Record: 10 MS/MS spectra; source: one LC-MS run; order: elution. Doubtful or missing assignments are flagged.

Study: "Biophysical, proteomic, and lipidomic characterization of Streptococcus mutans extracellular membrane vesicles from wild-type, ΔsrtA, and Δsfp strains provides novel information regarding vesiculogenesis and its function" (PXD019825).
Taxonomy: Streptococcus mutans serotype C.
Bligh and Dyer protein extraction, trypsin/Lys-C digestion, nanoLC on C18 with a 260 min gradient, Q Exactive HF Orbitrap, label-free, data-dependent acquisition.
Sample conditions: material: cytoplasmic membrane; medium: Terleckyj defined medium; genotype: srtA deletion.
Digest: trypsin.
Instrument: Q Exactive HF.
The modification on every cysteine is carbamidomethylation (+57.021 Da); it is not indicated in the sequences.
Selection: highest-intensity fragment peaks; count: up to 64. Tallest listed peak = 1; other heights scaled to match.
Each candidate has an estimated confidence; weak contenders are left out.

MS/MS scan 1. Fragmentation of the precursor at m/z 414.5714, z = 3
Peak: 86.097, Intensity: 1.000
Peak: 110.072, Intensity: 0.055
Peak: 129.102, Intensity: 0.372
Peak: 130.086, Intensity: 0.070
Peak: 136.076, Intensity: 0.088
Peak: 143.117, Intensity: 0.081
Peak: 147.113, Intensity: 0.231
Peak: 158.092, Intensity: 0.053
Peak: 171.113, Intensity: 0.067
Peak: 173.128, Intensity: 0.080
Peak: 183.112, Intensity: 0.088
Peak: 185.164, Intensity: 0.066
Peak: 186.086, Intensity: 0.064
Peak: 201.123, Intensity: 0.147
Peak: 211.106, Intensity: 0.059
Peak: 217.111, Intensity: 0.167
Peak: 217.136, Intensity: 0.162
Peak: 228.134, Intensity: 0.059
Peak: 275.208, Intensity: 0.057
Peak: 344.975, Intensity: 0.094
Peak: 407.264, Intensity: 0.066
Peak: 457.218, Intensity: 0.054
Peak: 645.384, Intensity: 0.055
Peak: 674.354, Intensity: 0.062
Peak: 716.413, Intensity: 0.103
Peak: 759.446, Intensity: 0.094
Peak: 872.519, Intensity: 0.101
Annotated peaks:
86.097 Imm-L/I
110.072 Imm-H
129.102 y1-18
130.086 y1-17
143.117 int(VA-28)
147.113 y1
158.092 int(NA-28)
171.113 int(VA)
186.086 int(NA)
211.106 b2-17
228.134 b2
407.264 y3
457.218 int(ATHF)
716.413 y6
First choice: LNAAGVATHFIK (confidence 0.90)
Mods: none
Monoisotopic mass: 1240.6928 Da

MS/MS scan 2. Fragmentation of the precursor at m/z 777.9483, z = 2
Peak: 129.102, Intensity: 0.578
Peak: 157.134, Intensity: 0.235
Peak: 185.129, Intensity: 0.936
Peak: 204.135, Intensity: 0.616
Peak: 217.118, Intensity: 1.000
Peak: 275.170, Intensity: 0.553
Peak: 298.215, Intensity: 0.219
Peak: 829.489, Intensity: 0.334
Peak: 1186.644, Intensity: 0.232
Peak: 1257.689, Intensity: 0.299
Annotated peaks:
129.102 y1-18
157.134 a2
185.129 b2
204.135 y2
275.170 y3
298.215 b3
829.489 y8
1186.644 y11
1257.689 y12
First choice: IALANDKIQAEIAGK (confidence 0.90)
Mods: none
Monoisotopic mass: 1553.8777 Da

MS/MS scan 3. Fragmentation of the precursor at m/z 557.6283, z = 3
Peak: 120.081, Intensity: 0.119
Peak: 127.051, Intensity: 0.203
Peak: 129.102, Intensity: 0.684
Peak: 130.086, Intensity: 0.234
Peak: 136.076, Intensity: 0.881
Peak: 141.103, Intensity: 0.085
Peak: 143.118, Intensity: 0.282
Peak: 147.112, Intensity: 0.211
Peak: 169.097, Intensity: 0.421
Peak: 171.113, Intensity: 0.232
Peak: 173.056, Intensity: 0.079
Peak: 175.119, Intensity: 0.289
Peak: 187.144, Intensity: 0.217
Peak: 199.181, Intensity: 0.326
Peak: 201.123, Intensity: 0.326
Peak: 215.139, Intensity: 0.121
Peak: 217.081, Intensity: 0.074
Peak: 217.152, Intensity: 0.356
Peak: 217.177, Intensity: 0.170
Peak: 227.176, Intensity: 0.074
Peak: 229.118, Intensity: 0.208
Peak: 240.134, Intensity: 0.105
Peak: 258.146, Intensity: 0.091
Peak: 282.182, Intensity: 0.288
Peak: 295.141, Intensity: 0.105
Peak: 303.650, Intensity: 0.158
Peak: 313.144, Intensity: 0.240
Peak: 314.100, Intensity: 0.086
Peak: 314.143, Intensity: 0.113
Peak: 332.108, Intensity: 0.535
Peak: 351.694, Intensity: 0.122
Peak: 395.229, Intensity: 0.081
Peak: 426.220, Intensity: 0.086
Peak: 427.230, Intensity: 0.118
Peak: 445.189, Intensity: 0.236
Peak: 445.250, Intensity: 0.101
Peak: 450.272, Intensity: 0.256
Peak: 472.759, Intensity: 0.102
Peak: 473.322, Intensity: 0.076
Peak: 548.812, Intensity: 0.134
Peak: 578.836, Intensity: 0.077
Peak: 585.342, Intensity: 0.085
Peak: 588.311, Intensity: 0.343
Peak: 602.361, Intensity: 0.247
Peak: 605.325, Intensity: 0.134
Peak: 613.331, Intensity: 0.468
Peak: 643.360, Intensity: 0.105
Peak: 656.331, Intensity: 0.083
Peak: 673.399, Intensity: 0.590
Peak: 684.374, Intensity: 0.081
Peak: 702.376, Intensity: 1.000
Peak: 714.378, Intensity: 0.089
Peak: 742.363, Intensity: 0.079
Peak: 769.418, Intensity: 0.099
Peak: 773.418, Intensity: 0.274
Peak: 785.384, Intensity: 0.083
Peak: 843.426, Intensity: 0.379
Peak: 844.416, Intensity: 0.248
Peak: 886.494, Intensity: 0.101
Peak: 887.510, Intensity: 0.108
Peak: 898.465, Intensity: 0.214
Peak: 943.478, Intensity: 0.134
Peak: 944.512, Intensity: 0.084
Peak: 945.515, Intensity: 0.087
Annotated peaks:
129.102 y1-18
130.086 y1-17
136.076 Imm-Y
147.112 y1
173.056 b2
201.123 y2-17
240.134 int(APA)
282.182 int(PAL)
351.694 y7(2+)
450.272 int(PAPAL)
605.325 y6
613.331 int(PAPALY)
684.374 y7-18
702.376 y7
773.418 y8
785.384 b8
886.494 y9
898.465 b9
First choice: GDPAPALYLAPSQTAAK (confidence 0.90)
Mods: none
Monoisotopic mass: 1669.8675 Da

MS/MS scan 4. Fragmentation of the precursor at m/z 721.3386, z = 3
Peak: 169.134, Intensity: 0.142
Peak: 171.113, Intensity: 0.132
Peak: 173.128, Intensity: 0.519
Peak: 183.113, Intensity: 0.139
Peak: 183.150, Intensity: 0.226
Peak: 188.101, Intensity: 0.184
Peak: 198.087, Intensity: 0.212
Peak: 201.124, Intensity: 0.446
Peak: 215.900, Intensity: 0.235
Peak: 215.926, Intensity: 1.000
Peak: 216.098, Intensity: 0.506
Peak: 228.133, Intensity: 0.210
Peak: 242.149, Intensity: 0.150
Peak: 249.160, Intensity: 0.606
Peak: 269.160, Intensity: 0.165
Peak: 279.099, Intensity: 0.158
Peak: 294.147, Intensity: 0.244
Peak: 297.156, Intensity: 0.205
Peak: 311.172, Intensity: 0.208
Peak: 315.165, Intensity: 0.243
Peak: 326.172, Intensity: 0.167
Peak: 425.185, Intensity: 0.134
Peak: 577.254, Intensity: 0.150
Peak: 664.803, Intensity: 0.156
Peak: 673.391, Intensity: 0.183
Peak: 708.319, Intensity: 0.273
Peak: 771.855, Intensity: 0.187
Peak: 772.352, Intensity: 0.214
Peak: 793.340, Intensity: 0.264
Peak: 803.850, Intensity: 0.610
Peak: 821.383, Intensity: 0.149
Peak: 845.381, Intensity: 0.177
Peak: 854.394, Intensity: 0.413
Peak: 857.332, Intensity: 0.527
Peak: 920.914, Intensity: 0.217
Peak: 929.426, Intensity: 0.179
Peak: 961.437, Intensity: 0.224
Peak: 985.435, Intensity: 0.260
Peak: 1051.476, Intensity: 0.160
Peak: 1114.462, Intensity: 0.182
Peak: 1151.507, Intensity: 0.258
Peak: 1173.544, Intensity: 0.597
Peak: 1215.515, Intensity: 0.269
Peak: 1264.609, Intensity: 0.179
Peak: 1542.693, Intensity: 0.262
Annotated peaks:
242.149 b3
294.147 y2
297.156 int(NTV-18)
315.165 int(NTV)
425.185 y3
664.803 y11(2+)
793.340 y7-64
803.850 y13(2+)
857.332 y7
985.435 y8
1114.462 y9
1215.515 y10
1264.609 y11-64
1542.693 y13-64
First choice: AGINTVYDLTEKSESEMM[+15.9949]K (confidence 0.90); AGINTVYDLTEKSESEM[+15.9949]MK (confidence 0.05)
The fragments leave the site open.
Mods: oxidation on M18
Monoisotopic mass: 2160.9919 Da

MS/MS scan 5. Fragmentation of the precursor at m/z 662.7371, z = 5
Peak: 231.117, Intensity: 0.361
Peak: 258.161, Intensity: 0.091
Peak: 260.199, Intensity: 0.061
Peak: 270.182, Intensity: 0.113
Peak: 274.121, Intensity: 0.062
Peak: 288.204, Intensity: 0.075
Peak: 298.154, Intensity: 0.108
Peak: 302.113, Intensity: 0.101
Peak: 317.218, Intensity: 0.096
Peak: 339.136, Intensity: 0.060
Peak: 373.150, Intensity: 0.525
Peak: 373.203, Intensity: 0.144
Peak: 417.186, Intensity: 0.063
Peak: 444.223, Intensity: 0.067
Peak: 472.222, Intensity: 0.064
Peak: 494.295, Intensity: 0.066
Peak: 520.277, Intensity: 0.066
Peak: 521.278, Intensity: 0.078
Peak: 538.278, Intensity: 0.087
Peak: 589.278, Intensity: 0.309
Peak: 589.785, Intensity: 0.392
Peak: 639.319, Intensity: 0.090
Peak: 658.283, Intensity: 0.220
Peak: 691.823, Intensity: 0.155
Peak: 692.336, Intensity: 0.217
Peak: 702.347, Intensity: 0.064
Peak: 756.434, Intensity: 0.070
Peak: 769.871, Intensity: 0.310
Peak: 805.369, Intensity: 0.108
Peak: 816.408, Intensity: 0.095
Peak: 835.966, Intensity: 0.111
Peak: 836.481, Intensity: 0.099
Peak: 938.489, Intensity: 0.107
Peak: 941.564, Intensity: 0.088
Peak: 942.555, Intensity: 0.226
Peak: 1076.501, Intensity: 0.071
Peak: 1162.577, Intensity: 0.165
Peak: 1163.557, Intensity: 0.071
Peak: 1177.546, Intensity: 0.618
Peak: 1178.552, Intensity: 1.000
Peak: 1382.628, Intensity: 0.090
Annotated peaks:
270.182 b3
494.295 y4
538.278 y9(2+)
691.823 y12(2+)
769.871 y14(2+)
938.489 y8
1162.577 y10
First choice: IVGIVKPQEGTTSESSSAGVGYSHDLTDYLAK (confidence 0.60)

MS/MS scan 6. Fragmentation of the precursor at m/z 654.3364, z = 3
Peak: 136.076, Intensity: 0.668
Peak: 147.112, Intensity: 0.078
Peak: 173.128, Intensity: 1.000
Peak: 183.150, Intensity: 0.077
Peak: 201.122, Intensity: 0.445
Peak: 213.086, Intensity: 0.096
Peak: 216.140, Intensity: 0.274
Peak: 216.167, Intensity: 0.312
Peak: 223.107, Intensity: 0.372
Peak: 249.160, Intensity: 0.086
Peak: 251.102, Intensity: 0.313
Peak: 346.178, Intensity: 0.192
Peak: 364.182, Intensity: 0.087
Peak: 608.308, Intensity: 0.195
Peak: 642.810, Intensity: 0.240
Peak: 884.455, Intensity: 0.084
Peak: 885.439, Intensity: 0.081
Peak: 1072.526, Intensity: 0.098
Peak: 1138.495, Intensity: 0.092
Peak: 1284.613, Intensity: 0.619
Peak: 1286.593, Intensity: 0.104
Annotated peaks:
136.076 Imm-Y
147.112 y1
173.128 a2
201.122 b2
213.086 int(PD)
223.107 int(SY-28)
251.102 int(SY)
608.308 y5
642.810 y11(2+)
884.455 y7
1072.526 y9
1284.613 y11
First choice: SLISYLPDTSYLSDKMK (confidence 0.90)
Mods: none
Monoisotopic mass: 1959.9863 Da

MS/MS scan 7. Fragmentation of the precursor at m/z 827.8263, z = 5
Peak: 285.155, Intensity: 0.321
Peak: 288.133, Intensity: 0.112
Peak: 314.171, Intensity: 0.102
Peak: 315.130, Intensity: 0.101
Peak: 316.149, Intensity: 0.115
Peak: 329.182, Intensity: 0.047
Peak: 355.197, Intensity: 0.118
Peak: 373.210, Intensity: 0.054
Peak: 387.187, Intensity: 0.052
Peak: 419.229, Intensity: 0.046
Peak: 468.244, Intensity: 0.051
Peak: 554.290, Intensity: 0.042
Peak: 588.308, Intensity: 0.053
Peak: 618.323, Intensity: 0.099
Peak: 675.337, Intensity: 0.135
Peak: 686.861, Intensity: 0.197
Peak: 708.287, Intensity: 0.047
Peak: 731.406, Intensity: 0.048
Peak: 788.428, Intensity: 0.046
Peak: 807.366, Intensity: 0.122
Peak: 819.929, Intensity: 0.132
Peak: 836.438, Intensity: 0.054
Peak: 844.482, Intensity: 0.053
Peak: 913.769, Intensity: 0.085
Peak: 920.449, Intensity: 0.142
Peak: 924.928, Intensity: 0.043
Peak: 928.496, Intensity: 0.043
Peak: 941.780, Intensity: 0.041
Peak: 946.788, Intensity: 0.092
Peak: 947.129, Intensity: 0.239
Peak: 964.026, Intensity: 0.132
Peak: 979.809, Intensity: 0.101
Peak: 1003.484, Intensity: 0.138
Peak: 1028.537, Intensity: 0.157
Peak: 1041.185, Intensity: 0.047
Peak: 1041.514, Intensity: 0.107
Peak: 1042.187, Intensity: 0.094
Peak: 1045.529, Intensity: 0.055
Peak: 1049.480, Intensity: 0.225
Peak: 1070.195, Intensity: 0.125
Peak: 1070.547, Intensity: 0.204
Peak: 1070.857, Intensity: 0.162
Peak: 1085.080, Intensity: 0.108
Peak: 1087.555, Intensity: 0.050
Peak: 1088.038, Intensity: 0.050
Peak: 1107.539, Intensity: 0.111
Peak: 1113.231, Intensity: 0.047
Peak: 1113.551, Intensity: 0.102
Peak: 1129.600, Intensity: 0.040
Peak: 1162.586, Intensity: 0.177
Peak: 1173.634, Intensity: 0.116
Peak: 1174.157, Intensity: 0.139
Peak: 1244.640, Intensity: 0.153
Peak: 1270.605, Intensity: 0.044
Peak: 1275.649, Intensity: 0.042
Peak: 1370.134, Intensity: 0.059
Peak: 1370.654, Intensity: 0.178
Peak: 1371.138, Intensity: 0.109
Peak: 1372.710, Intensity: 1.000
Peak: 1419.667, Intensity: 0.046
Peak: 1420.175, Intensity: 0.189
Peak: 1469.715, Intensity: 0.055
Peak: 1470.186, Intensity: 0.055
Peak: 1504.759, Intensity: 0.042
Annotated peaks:
355.197 b4-18
373.210 b4
588.308 y5
675.337 y6
788.428 y7
913.769 y23(3+)
946.788 y24(3+)
947.129 y24(3+) iso1
979.809 y25(3+)
1003.484 y26(3+)
1041.185 y27(3+)
1041.514 y27(3+) iso1
1045.529 y9
1070.195 y28(3+)
1087.555 y18(2+)
1370.134 y23(2+)
1419.667 y24(2+)
1504.759 y26(2+)
First choice: SLATVDVLQSLAVVAENNHYVRPSFNHQQEISIENGR (confidence 0.90)
Mods: none
Monoisotopic mass: 4134.0883 Da

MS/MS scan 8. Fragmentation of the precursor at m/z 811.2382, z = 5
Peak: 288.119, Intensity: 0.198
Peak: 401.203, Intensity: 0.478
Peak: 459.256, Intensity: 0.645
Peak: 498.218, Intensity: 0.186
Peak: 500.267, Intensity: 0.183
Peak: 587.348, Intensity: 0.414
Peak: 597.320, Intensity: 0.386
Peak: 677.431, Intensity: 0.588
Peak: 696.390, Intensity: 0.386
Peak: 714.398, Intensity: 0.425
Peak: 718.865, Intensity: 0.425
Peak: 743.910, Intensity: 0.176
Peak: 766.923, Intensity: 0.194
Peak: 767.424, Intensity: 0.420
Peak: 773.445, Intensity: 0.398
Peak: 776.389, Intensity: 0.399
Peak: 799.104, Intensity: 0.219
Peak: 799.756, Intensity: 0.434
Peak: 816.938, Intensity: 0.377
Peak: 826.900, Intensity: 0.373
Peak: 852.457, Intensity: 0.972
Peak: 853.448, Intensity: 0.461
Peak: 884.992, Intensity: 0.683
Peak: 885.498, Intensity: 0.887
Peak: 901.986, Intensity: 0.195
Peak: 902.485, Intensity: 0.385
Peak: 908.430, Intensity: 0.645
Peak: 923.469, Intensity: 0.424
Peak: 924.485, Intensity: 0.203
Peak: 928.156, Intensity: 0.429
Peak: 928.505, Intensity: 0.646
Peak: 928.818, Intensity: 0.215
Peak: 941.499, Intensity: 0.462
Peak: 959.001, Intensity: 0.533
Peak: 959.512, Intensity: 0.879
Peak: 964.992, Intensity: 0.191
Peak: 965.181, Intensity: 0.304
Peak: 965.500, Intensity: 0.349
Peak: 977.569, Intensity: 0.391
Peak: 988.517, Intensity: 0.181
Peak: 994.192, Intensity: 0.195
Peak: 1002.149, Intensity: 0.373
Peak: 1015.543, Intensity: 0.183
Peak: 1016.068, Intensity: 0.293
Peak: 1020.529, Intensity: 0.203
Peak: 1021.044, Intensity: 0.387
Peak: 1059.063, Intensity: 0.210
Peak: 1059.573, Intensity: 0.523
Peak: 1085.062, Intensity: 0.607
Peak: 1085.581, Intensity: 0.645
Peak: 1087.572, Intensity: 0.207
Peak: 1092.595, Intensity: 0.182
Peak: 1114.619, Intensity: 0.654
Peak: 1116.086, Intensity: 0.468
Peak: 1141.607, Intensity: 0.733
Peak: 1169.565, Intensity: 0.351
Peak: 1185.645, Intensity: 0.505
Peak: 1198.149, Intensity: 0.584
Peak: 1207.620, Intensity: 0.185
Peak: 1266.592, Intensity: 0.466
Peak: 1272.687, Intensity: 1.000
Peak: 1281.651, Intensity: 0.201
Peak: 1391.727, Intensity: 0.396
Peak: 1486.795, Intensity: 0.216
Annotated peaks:
288.119 int(TGE)
401.203 int(LTGE)
597.320 b6-18
677.431 y5
696.390 b7-18
714.398 b7
767.424 b8-18
799.104 y21(3+)
816.938 y14(2+)
941.499 b10-18
959.512 b10
977.569 y8
994.192 y27(3+)
1020.529 y18(2+)
1085.062 y19(2+)
1087.572 b32(3+)
1092.595 y9
1141.607 y20(2+)
1198.149 y21(2+)
1207.620 y10
First choice: TLTGELVASSLAQGDTILIENHVGTPVKDDGKDYLIIR (confidence 0.90)
Mods: none
Monoisotopic mass: 4051.1477 Da

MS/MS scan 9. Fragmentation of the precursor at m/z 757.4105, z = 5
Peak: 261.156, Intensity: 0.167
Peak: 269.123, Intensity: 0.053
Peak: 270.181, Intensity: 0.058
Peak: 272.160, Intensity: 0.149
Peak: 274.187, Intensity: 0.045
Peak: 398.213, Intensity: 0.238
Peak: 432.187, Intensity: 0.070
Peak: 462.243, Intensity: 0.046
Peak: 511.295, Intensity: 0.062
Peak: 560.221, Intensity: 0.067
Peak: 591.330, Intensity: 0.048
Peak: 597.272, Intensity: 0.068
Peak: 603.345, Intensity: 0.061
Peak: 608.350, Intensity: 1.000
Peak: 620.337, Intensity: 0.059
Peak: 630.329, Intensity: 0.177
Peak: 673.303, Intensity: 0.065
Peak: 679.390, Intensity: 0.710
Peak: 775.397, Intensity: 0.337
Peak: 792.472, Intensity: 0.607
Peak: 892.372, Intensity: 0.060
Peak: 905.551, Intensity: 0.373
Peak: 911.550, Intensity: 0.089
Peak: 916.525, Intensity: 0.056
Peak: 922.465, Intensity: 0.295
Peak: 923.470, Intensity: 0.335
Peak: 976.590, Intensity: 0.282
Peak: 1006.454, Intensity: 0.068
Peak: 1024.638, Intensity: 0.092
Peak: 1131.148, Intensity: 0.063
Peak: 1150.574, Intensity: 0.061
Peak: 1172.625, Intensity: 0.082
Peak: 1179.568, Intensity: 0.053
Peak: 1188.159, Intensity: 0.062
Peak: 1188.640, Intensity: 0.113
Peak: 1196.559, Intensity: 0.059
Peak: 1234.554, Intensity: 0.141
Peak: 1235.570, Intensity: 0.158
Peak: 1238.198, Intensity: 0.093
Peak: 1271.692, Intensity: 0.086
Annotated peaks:
261.156 y2
270.181 b3
272.160 int(SAL)
398.213 y3
462.243 int(PLHN)
511.295 y4
591.330 y5-17
608.350 y5
630.329 b7-18
679.390 y6
792.472 y7
905.551 y8
976.590 y9
1188.159 y21(2+)
1196.559 b12
First choice: VVAGGTYFNESALVDSEEVIKKVEELALLAPLHNK (confidence 0.90)
Mods: none
Monoisotopic mass: 3782.0142 Da
Probably co-isolated: ALGFSGDDEIIDIFGDSELVR [z=3] - y2 274.187, y5 603.345, y7 775.397, b9 892.372, y8 922.465, y10 1150.574

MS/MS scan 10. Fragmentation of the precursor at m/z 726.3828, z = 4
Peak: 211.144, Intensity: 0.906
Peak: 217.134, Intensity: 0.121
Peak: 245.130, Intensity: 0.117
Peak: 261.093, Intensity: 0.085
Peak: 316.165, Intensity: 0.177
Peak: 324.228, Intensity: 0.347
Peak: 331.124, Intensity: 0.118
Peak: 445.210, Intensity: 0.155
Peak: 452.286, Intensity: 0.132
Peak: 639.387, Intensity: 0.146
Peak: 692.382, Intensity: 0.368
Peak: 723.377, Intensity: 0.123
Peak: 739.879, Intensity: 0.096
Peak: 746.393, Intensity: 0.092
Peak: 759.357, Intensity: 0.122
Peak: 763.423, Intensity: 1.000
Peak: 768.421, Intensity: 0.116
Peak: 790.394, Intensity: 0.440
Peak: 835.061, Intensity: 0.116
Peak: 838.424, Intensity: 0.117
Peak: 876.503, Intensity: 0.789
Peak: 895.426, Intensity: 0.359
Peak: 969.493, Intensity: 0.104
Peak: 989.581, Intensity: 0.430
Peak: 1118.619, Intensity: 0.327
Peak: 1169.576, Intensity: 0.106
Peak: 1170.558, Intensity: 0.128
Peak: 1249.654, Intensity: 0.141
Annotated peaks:
211.144 int(IP)
217.134 y3-17(2+)
245.130 int(PF)
316.165 int(PFA)
324.228 int(IPI)
331.124 int(ESN)
445.210 int(PFAE)
452.286 b5
639.387 int(PILPFA)
692.382 y6
739.879 y13(2+)
746.393 y7-17
763.423 y7
790.394 y14(2+)
838.424 y15-17(2+)
876.503 y8
989.581 y9
1118.619 y10
1169.576 y21(2+)
1249.654 y11
First choice: AGIPILPFAESNITNDMEIIAGNAFRK (confidence 0.90)
Mods: none
Monoisotopic mass: 2901.5059 Da